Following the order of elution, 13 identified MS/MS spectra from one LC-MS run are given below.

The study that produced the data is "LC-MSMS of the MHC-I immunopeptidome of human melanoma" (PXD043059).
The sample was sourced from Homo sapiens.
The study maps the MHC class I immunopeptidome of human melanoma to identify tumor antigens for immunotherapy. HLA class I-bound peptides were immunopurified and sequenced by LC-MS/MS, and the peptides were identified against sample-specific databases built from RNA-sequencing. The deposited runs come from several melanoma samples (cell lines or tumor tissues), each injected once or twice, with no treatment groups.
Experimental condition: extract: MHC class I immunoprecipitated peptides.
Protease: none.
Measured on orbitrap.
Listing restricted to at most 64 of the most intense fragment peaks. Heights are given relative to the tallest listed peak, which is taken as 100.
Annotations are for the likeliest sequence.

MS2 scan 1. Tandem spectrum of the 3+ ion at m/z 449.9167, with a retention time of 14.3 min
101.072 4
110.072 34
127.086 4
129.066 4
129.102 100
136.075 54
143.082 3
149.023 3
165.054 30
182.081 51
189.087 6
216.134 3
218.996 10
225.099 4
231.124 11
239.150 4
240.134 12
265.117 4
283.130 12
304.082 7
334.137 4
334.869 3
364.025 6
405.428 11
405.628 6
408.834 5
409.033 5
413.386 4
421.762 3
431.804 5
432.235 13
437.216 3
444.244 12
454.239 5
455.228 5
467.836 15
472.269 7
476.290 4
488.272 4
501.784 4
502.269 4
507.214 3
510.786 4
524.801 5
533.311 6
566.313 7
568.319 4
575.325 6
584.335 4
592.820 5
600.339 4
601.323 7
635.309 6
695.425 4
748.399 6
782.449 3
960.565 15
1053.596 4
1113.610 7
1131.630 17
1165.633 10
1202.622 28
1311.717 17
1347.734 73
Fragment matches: 101.07 = immonium Q, 110.07 = immonium H, 136.08 = immonium Y, 182.08 = y1, 239.15 = b2-H2O, 240.13 = b2-NH3, 265.12 = y2-H2O, 283.13 = y2, 444.24 = prec-NH3+++, 454.24 = b4-H2O, 455.23 = b4-NH3, 507.21 = y4, 524.80 = b9-NH3++, 533.31 = b9++, 575.33 = b10-NH3++, 600.34 = b5, 601.32 = y10-H2O++, 635.31 = y5, 695.43 = b6-H2O, 748.40 = y6, 960.57 = b8-H2O, 1202.62 = y10-NH3, 1347.73 = prec
Candidate peptides:
#1 KQQSKLKHSTY, 99%
Chemical formula: C59H98N18O18; Matched intensity: 49%; Residues whose order the peaks leave open: K1-K5, H8-S9

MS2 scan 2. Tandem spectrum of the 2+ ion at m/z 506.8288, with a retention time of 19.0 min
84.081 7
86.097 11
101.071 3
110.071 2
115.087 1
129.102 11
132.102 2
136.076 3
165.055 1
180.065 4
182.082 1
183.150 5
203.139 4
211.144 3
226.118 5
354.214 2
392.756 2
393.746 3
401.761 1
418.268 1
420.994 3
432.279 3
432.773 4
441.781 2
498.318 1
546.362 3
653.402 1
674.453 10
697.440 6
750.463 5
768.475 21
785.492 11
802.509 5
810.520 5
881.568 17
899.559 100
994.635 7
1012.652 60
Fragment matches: 84.08 = immonium K-NH3, 86.10 = immonium L/I, 101.07 = immonium Q, 132.10 = y1, 183.15 = a2, 203.14 = y2, 211.14 = b2, 226.12 = internal-PQ, 354.21 = internal-PQK, 392.76 = y7-H2O++, 401.76 = y7++, 418.27 = y4, 432.28 = b8-H2O++, 432.77 = b8-NH3++, 441.78 = y8-NH3++, 498.32 = prec-NH3++, 546.36 = y5, 674.45 = y6, 697.44 = internal-PQKKSK, 785.49 = y7-NH3, 802.51 = y7, 810.52 = b7, 881.57 = b8, 899.56 = y8, 1012.65 = prec
Candidate peptides:
#1 LPQKKSKAL, 99%
Chemical formula: C46H85N13O12; Matched intensity: 82%; Residues whose order the peaks leave open: S6-K7

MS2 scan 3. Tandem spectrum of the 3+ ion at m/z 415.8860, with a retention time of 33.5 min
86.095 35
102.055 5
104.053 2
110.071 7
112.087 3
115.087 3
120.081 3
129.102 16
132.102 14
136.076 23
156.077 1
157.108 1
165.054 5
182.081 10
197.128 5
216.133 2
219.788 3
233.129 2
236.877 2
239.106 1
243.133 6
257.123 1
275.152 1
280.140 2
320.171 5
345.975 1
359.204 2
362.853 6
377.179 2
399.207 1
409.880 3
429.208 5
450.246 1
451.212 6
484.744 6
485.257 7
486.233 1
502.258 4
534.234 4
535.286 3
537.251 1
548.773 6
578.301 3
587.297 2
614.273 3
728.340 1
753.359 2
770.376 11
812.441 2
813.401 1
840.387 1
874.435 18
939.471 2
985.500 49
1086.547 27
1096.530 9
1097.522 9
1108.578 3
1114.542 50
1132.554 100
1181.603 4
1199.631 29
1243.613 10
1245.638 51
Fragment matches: 86.10 = immonium L/I, 102.06 = immonium E, 104.05 = immonium M, 112.09 = immonium R-NH3, 132.10 = y1, 136.08 = immonium Y, 216.13 = internal-SK, 243.13 = y2-H2O, 320.17 = b2, 377.18 = b5-NH3++, 409.88 = prec-H2O+++, 429.21 = b6++, 451.21 = b3, 484.74 = b7-NH3++, 548.77 = b8-H2O++, 614.27 = b4, 770.38 = b5, 840.39 = b6-NH3, 985.50 = b7, 1086.55 = a8, 1096.53 = b8-H2O, 1097.52 = b8-NH3, 1114.54 = b8, 1245.64 = prec
Candidate peptides:
#1 RYMYRSKEL, 99%
Chemical formula: C55H88N16O15S; Matched intensity: 55%; Residues whose order the peaks leave open: R1-Y2

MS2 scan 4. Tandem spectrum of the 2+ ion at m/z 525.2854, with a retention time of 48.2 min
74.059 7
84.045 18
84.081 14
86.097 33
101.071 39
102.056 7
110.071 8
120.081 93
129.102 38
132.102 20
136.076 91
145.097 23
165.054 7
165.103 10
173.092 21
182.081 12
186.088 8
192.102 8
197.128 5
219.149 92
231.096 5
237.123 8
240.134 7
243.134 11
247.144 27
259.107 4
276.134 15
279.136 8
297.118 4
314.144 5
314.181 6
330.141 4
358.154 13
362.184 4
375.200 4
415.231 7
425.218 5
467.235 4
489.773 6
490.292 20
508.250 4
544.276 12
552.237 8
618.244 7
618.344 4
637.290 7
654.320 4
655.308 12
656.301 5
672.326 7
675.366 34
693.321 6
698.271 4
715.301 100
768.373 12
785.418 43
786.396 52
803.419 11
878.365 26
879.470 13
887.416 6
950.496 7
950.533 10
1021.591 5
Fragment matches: 74.06 = immonium T, 84.05 = immonium E-H2O, 84.08 = immonium K-NH3, 86.10 = immonium L/I, 101.07 = immonium Q, 102.06 = immonium E, 120.08 = immonium F, 132.10 = y1, 186.09 = internal-QG, 219.15 = a2, 231.10 = internal-TE, 243.13 = y2-H2O, 247.14 = b2, 276.13 = internal-FQ, 314.14 = internal-QGQ, 314.18 = internal-GQK, 375.20 = b3, 415.23 = internal-GQKT, 467.24 = y8-NH3++, 490.29 = y4, 618.34 = y5, 675.37 = y6, 785.42 = y7-H2O, 786.40 = y7-NH3, 803.42 = y7, 950.50 = y8
Candidate peptides:
#1 VFQGQKTEL, 99%
Chemical formula: C47H76N12O15; Matched intensity: 53%; Residues whose order the peaks leave open: K6-E8

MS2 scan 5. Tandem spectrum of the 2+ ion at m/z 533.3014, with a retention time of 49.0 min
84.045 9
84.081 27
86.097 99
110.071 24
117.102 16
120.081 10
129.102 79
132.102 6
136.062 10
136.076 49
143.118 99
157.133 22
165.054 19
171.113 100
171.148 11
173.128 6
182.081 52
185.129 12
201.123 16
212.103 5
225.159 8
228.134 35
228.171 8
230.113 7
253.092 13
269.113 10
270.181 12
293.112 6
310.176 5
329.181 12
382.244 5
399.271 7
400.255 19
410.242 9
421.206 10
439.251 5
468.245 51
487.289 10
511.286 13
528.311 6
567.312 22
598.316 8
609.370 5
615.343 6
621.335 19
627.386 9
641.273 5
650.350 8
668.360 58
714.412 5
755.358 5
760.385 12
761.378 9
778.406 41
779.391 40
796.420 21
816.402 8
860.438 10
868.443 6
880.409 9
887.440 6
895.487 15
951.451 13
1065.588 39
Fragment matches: 84.05 = immonium Q-NH3, 84.08 = immonium K-NH3, 136.08 = immonium Y, 143.12 = a2, 171.11 = b2, 173.13 = internal-TV-CO, 182.08 = y1, 201.12 = internal-TV, 212.10 = internal-QT-H2O, 228.13 = internal-VQ, 228.17 = internal-VK, 230.11 = internal-QT, 269.11 = y2, 270.18 = b3, 329.18 = internal-VQT, 400.26 = internal-TVKA, 468.25 = y4, 567.31 = y5, 650.35 = y6-H2O, 668.36 = y6, 778.41 = y7-H2O, 779.39 = y7-NH3, 796.42 = y7, 895.49 = y8, 1065.59 = prec
Candidate peptides:
#1 AVVQTVKASY, 99%
Chemical formula: C48H80N12O15; Matched intensity: 58%; Residues whose order the peaks leave open: A1-V2, K7-A8

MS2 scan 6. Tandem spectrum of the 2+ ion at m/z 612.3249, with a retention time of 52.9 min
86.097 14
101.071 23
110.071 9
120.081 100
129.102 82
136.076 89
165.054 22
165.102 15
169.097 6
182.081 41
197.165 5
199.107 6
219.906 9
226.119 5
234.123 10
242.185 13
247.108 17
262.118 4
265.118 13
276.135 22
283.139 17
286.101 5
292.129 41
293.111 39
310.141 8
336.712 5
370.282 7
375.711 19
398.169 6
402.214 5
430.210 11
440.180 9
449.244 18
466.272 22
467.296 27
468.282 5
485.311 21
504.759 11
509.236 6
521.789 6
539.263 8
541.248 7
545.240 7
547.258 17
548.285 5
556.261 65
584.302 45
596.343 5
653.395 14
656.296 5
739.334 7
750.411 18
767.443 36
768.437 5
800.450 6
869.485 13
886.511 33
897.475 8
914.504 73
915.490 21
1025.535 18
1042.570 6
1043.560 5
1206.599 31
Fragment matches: 86.10 = immonium L/I, 101.07 = immonium Q, 120.08 = immonium F, 136.08 = immonium Y, 169.10 = internal-PA, 182.08 = y1, 234.12 = internal-NF-CO, 242.19 = b2, 262.12 = internal-NF, 276.14 = internal-FQ, 283.14 = internal-PAN, 292.13 = y2-H2O, 293.11 = y2-NH3, 310.14 = y2, 370.28 = b3, 375.71 = b7-NH3++, 398.17 = internal-DPAN, 430.21 = internal-PANF, 440.18 = y3-NH3, 449.24 = b8-NH3++, 467.30 = b4-H2O, 468.28 = b4-NH3, 485.31 = b4, 521.79 = b9++, 539.26 = y9-H2O++, 548.29 = y9++, 653.40 = b6, 739.33 = y6, 750.41 = b7-NH3, 767.44 = b7, 886.51 = a8, 897.48 = b8-NH3, 914.50 = b8, 1025.54 = b9-NH3, 1042.57 = b9
Candidate peptides:
#1 KLKDPANFQY, 99%
Chemical formula: C57H86N14O16; Matched intensity: 62%; Residues whose order the peaks leave open: P5-A6

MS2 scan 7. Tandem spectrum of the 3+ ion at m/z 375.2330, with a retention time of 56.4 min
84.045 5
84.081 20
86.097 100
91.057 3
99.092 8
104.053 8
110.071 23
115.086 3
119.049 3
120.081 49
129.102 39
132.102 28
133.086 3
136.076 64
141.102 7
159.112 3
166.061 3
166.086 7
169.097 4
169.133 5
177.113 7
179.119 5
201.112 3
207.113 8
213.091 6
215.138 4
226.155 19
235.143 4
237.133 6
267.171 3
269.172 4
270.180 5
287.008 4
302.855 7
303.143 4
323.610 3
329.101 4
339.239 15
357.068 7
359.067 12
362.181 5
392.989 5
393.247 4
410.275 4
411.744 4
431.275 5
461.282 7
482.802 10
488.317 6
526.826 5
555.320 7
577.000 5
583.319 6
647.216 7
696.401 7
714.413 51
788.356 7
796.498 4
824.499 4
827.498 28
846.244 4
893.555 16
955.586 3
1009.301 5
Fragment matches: 84.05 = immonium E-H2O, 84.08 = immonium K-NH3, 86.10 = immonium L/I, 132.10 = y1, 141.10 = a2, 169.10 = b2, 339.24 = internal-PKL, 393.25 = b4-NH3, 410.28 = b4, 488.32 = y4, 526.83 = y9++, 583.32 = internal-PERTV, 696.40 = y6-H2O, 714.41 = y6, 827.50 = y7, 955.59 = y8
Candidate peptides:
#1 APKLPERTVL, 99%
Chemical formula: C51H90N14O14; Matched intensity: 41%; Residues whose order the peaks leave open: P5-E6, R7-V9

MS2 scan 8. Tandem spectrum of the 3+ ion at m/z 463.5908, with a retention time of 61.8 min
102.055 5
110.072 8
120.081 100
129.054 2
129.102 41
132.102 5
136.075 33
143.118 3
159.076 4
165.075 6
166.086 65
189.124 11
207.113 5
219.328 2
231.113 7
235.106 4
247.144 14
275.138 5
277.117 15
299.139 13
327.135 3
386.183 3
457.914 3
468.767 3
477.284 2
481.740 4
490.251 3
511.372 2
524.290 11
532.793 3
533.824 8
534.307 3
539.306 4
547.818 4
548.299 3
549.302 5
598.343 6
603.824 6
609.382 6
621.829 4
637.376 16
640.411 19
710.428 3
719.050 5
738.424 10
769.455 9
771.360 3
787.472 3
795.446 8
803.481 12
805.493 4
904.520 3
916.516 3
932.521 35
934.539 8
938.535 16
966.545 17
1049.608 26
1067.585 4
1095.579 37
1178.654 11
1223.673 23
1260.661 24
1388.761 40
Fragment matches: 102.06 = immonium E, 120.08 = immonium F, 136.08 = immonium Y, 166.09 = y1, 275.14 = b2-NH3, 277.12 = y2-H2O, 457.91 = prec-NH3+++, 511.37 = internal-KRLL, 539.31 = b8-NH3++, 547.82 = b8++, 549.30 = y8++, 603.82 = b9-NH3++, 621.83 = y9-H2O++, 787.47 = y6-H2O, 805.49 = y6, 916.52 = y7-H2O, 934.54 = y7, 1223.67 = b9, 1260.66 = y9, 1388.76 = prec
Candidate peptides:
#1 KYYEKRLLEF, 99%
Chemical formula: C67H101N15O17; Matched intensity: 46%; Residues whose order the peaks leave open: K5-L8
Looks chimeric with: RPNGVITGL (2+, m/z 463.77): 132.10 = y1, 189.12 = y2, 524.29 = b5, 637.38 = b6, 738.42 = b7, 795.45 = b8

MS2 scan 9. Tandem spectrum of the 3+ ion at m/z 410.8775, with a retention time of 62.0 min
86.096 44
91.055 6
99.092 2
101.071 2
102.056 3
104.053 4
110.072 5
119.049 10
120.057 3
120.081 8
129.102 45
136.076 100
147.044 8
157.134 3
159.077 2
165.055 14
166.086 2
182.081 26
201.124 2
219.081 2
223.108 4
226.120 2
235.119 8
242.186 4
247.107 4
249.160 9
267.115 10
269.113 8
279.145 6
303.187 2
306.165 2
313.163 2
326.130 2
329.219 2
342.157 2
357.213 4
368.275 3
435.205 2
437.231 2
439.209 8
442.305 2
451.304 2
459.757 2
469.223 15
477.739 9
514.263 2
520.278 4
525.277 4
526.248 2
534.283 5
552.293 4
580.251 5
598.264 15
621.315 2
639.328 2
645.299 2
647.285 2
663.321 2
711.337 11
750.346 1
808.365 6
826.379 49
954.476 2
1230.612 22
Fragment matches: 86.10 = immonium L/I, 102.06 = immonium E, 104.05 = immonium M, 136.08 = immonium Y, 182.08 = y1, 235.12 = y3++, 242.19 = internal-LK, 249.16 = a2, 357.21 = internal-LKD, 459.76 = b7++, 469.22 = y3, 477.74 = y7++, 514.26 = internal-DIER, 520.28 = b4, 525.28 = b8++, 534.28 = y8++, 580.25 = y4-H2O, 598.26 = y4, 808.37 = y6-H2O, 826.38 = y6, 954.48 = y7
Candidate peptides:
#1 YLKDIERMY, 99%
Chemical formula: C56H87N13O16S; Matched intensity: 58%; Residues whose order the peaks leave open: none

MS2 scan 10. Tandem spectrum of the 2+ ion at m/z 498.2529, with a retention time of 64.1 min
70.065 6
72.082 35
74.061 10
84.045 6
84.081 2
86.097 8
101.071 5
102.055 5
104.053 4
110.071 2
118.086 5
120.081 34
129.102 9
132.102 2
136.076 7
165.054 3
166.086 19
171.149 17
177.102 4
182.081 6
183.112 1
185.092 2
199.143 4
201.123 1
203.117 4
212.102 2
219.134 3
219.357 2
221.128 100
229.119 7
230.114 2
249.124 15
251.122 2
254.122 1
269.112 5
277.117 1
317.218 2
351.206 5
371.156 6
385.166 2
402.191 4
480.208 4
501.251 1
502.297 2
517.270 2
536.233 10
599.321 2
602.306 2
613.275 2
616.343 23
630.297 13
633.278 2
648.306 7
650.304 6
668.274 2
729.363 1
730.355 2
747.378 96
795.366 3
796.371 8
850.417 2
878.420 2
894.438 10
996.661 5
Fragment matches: 72.08 = immonium V, 74.06 = a1, 84.05 = immonium E-H2O, 102.06 = immonium E, 104.05 = immonium M, 118.09 = y1, 120.08 = immonium F, 221.13 = a2, 229.12 = y2-H2O, 249.12 = b2, 402.19 = internal-MNR, 502.30 = y4, 599.32 = y5-NH3, 616.34 = y5, 633.28 = b5-NH3, 650.30 = b5, 729.36 = y6-H2O, 730.36 = y6-NH3, 747.38 = y6, 878.42 = b7, 894.44 = y7
Candidate peptides:
#1 TFMNRVEV, 99%
Chemical formula: C43H70N12O13S; Matched intensity: 66%; Residues whose order the peaks leave open: V6-E7

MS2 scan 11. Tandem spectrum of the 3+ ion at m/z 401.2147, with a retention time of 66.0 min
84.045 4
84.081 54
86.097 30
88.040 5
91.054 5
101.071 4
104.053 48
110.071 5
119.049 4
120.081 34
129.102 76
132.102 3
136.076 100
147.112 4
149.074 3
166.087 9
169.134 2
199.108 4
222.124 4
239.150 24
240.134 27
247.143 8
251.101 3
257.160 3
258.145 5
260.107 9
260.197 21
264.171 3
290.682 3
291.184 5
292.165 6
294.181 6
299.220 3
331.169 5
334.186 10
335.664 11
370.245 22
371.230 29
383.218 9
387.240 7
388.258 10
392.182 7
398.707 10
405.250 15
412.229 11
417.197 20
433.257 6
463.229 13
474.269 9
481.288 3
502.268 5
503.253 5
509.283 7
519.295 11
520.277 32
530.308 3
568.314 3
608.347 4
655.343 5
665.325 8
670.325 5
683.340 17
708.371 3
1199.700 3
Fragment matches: 84.05 = immonium Q-NH3, 84.08 = immonium K-NH3, 86.10 = immonium L/I, 88.04 = immonium D, 101.07 = immonium Q, 104.05 = immonium M, 132.10 = y1, 136.08 = immonium Y, 257.16 = internal-QK, 260.11 = internal-MQ, 260.20 = y2, 264.17 = a2, 292.17 = b2, 370.25 = y3-H2O, 371.23 = y3-NH3, 387.24 = b3-H2O, 388.26 = y3, 392.18 = internal-YLD, 405.25 = b3, 502.27 = b4-H2O, 503.25 = b4-NH3, 519.30 = y4, 520.28 = b4, 655.34 = a5, 665.33 = b5-H2O, 683.34 = b5
Candidate peptides:
#1 KYLDYMQKI, 99%
Chemical formula: C56H88N12O15S; Matched intensity: 55%; Residues whose order the peaks leave open: K1-Y2

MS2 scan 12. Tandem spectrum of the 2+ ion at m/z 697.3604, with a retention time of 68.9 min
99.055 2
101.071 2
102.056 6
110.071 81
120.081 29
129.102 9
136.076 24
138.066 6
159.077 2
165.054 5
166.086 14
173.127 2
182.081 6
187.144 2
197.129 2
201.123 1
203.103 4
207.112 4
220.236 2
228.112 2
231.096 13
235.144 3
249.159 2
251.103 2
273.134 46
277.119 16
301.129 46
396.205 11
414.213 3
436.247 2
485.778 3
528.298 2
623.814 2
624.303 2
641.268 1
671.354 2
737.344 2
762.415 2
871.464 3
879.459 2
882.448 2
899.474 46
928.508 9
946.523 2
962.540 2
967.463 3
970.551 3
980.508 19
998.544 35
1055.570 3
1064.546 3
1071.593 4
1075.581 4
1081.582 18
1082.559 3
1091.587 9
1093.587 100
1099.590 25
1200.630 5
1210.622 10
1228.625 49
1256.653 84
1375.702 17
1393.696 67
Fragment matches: 102.06 = immonium E, 110.07 = immonium H, 120.08 = immonium F, 136.08 = immonium Y, 166.09 = y1, 173.13 = internal-VT-CO, 201.12 = internal-VT, 203.10 = internal-TE-CO, 231.10 = internal-TE, 273.13 = a2, 277.12 = y2-H2O, 301.13 = b2, 396.21 = b3-H2O, 414.21 = b3, 671.35 = b5, 879.46 = y7, 882.45 = b7-NH3, 899.47 = b7, 970.55 = a8, 980.51 = y8, 998.54 = b8, 1071.59 = a9, 1075.58 = y9-H2O, 1081.58 = b9-H2O, 1082.56 = b9-NH3, 1093.59 = y9, 1099.59 = b9, 1200.63 = a10, 1210.62 = b10-H2O, 1228.63 = b10, 1256.65 = y10
Candidate peptides:
#1 HYLTRVEVTEF, 99%
Chemical formula: C64H96N16O19; Matched intensity: 80%; Residues whose order the peaks leave open: V6-E7

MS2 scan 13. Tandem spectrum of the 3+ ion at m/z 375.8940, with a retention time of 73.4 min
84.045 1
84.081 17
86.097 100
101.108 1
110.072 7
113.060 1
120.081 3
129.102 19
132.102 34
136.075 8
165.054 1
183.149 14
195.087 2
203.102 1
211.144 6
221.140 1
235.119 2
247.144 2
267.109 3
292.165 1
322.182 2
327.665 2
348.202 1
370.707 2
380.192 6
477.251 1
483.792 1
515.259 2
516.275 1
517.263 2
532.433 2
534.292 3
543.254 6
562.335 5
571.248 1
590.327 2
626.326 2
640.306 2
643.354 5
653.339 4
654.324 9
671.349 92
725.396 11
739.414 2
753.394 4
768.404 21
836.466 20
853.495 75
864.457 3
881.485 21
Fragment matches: 84.05 = immonium E-H2O, 84.08 = immonium K-NH3, 86.10 = immonium L/I, 101.11 = a1, 110.07 = immonium H, 132.10 = y1, 136.08 = immonium Y, 183.15 = internal-PL-CO, 211.14 = internal-PL, 235.12 = internal-HP, 267.11 = internal-EH, 292.17 = b2, 327.67 = b5-NH3++, 348.20 = internal-HPL, 380.19 = internal-LEH, 516.28 = b4-H2O, 517.26 = b4-NH3, 534.29 = b4, 543.25 = internal-YLEH, 643.35 = a5, 653.34 = b5-H2O, 654.32 = b5-NH3, 671.35 = b5, 768.40 = b6, 853.50 = a7, 864.46 = b7-NH3, 881.49 = b7
Candidate peptides:
#1 KYLEHPLLL, 99%
Chemical formula: C55H88N12O13; Matched intensity: 84%; Residues whose order the peaks leave open: K1-Y2, L3-E4